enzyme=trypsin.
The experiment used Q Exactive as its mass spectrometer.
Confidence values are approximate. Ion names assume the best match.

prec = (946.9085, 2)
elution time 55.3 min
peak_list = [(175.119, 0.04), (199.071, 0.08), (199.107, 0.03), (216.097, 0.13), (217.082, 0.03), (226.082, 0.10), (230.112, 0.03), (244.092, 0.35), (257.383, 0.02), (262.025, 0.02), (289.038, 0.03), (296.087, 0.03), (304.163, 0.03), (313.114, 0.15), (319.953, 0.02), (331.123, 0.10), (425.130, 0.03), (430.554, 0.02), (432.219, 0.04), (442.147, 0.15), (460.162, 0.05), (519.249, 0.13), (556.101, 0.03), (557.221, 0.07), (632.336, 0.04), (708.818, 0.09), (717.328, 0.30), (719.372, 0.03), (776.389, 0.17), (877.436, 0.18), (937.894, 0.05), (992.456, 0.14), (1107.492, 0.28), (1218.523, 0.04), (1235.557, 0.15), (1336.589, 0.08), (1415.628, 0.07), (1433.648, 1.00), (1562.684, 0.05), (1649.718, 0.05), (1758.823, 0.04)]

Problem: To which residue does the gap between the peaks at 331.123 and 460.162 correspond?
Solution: The distance between the peaks is 129.039, which fits the residue mass of glutamate (E), 129.043.

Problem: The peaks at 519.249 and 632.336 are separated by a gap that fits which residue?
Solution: Subtraction gives 113.087, which matches the residue mass of leucine or isoleucine (L/I) (113.084).

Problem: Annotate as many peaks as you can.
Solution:
175.119 → y1 +R
304.163 → y2 +E
432.219 → y3 +Q
519.249 → y4 +S
632.336 → y5 +L
719.372 → y6 +S
776.389 → y7 +G
877.436 → y8 +T
992.456 → y9 +D
1107.492 → y10 +D
1235.557 → y11 +Q
1336.589 → y12 +T
1433.648 → y13 +P
717.328 → y13 2+
1562.684 → y14 +E
1649.718 → y15 +S
244.092 → b2 +NE
331.123 → b3 +S
460.162 → b4 +E
557.221 → b5 +P
1218.523 → y11-NH3
1415.628 → y13-H2O
708.818 → y13-NH3 2+
226.082 → b2-H2O
313.114 → b3-H2O
216.097 → a2
937.894 → parent-H2O 2+
199.071 → internal ES-H2O
199.107 → internal PT
217.082 → internal ES
230.112 → internal TQ

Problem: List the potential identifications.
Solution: NESEPTQDDTGSLSQER (99%)

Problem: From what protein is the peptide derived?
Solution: Uncharacterized protein (C4B63_83g30, A0A2V2UUU7, Trypanosoma cruzi), residues 75 to 91 (not unique: other genes encoding it, 2).

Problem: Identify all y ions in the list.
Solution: y1, y2, y3, y4, y5, y6, y7, y8, y9, y10, y11, y12, y13, y14 and y15.

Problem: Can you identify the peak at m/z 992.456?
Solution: The annotation at m/z 992.456 is y9, which stands for the last 9 residues (DTGSLSQER), charge 1+.